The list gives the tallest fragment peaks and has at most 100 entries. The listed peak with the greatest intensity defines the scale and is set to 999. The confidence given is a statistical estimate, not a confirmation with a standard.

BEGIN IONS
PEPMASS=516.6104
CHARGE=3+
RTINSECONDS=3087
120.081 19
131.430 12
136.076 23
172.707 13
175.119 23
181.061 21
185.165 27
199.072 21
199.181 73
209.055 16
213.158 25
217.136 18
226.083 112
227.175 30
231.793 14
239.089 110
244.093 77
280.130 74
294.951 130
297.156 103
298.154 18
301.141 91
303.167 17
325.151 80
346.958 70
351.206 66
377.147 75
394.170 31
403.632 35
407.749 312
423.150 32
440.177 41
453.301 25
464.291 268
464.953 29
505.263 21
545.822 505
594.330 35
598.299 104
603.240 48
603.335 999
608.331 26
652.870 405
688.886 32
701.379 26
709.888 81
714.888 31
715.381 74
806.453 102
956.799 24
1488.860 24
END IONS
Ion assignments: {"136.076": "Y immonium", "175.119": "y1", "199.181": "II-CO internal", "226.083": "b2-H2O", "227.175": "II internal", "244.093": "b2", "325.151": "b3-H2O", "351.206": "y5 2+", "407.749": "y6 2+", "440.177": "b4-H2O", "464.291": "y7 2+", "505.263": "DYII internal", "545.822": "y8 2+", "594.330": "y9-H2O 2+", "603.240": "b5-H2O", "603.335": "y9 2+", "652.870": "y10 2+", "701.379": "y11-NH3 2+", "709.888": "y11 2+"}
Top hit: ENVDYIIQELRR
How sure: 99%
Other candidates: -
Theoretical neutral mass: 1546.8104 Da; Error: -0.6 ppm; Bonds covered: 8 of 11; Protein: Vacuolar protein sorting-associated protein 45 (VPS45, Q9NRW7); Protein's organism: Homo sapiens; Neutral mass: 1546.809 Da; Order not fixed by the main ion series: Q8-R11

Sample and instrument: The origin of the sample is Homo sapiens. Proteins were digested with trypsin. The fragments were produced by HCD.